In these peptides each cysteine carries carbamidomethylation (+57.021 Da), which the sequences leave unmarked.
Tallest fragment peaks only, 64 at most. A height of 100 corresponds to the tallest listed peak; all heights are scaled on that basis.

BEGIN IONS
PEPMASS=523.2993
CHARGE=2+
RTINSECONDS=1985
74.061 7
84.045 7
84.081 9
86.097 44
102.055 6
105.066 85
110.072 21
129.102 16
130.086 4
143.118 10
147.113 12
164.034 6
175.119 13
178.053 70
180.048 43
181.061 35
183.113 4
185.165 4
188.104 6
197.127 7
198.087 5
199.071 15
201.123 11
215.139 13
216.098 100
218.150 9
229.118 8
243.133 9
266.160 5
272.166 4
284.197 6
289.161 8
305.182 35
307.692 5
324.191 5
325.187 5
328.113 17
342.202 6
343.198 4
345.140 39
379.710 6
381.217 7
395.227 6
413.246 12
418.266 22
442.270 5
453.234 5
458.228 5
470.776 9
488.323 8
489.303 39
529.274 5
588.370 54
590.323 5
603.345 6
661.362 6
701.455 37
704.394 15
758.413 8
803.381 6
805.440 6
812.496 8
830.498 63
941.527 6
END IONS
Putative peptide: SQEIVALSAK
Confidence in the match: very strong
Lower-ranked matches: none found
Modified residues: none | Formula: C45H80N12O16 | Theoretical neutral mass: 1044.5815 Da | Precursor error: +2.4 ppm | Intensity explained: 58% | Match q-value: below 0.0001 | Source protein: Oxidoreductase (RAM_01050, A0A9R0NQD7) | Residues: 100-109 | Precursor neutral mass: 1044.584 Da | Order not fixed by the main ion series: S1-Q2
Matched peaks: 84.045 -> immonium E-H2O; 84.081 -> immonium K-NH3; 86.097 -> immonium L/I; 102.055 -> immonium E; 129.102 -> y1-H2O; 130.086 -> y1-NH3; 147.113 -> y1; 188.104 -> a2; 198.087 -> b2-H2O; 199.071 -> b2-NH3; 201.123 -> y2-NH3; 215.139 -> int(EI-CO); 216.098 -> b2; 218.150 -> y2; 243.133 -> int(EI); 284.197 -> int(IVA); 305.182 -> y3; 324.191 -> int(EIV-H2O); 328.113 -> b3-NH3; 342.202 -> int(EIV); 343.198 -> int(ALSA); 345.140 -> b3; 418.266 -> y4; 458.228 -> b4; 470.776 -> y9-H2O^2; 489.303 -> y5; 588.370 -> y6; 701.455 -> y7; 830.498 -> y8; 941.527 -> y9-NH3

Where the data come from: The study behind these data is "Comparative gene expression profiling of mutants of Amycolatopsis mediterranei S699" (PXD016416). Species: Amycolatopsis mediterranei S699. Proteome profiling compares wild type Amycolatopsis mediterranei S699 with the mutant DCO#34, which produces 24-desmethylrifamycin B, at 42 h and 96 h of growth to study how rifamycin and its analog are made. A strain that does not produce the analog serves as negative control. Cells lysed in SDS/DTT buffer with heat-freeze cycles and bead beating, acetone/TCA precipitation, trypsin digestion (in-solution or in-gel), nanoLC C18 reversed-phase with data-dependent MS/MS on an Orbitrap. The sample: material: cells. Peptides were generated by digestion with trypsin. Recorded on Q Exactive.